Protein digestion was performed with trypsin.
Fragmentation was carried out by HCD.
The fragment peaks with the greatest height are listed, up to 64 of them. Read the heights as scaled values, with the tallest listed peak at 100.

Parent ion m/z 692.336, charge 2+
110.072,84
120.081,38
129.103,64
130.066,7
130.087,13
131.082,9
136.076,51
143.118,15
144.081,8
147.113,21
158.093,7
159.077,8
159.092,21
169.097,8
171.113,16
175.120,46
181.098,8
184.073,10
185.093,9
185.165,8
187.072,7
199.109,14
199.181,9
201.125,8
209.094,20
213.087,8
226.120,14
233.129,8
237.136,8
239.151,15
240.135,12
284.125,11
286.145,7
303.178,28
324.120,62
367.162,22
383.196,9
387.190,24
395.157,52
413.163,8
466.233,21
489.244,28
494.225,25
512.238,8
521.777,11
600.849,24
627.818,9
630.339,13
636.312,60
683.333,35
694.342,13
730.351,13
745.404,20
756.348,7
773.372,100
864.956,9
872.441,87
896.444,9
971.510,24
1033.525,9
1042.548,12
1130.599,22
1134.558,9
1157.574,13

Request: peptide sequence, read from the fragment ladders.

Precursor m/z 692.336 at 2+ works out to 1382.657 Da neutral mass.

We read the y series from the C-terminus, starting from water plus a proton (19.018):
y1 175.120: +156.102 = R
y2 303.178: +128.058 = Q
y? 489.244: +186.066 = perhaps W, or A + D, or E + G (order unknown)
y? 636.312: +147.068 = F
y? 773.372: +137.060 = H
y? 872.441: +99.069 = V
y? 971.510: +99.069 = V
y? 1042.548: +71.038 = A
y? 1157.574: +115.026 = D
From the final y ion to the full peptide (MH+): 226.09 = perhaps E + P (order unknown)

So far the sequence reads (226.09 Da)DAVVHF(186.066 Da)QR, with masses in place of the unread parts.

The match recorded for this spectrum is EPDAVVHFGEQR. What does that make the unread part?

226.09: EP, 226.095 by calculation
186.066: GE, 186.064 by calculation
Calculated mass 1382.658 Da; observed 1382.657 Da.

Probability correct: 99%
Matched peaks:
| m/z | ion |
|---|---|
| 110.072 | immonium H |
| 120.081 | immonium F |
| 143.118 | internal AV-CO |
| 158.093 | y1-NH3 |
| 159.077 | internal DA-CO |
| 171.113 | internal AV |
| 175.120 | y1 |
| 185.093 | internal PD-CO |
| 187.072 | internal DA |
| 199.109 | a2 |
| 209.094 | b2-H2O |
| 213.087 | internal PD |
| 237.136 | internal VH |
| 284.125 | internal PDA |
| 303.178 | y2 |
| 324.120 | b3-H2O |
| 383.196 | internal PDAV |
| 387.190 | y6(2+) |
| 395.157 | b4-H2O |
| 489.244 | y4 |
| 494.225 | b5-H2O |
| 512.238 | b5 |
| 521.777 | y9(2+) |
| 627.818 | y11(2+) |
| 636.312 | y5 |
| 683.333 | precursor-H2O(2+) |
| 730.351 | b7-H2O |
| 756.348 | y6-NH3 |
| 773.372 | y6 |
| 872.441 | y7 |
| 971.510 | y8 |
| 1042.548 | y9 |
| 1157.574 | y10 |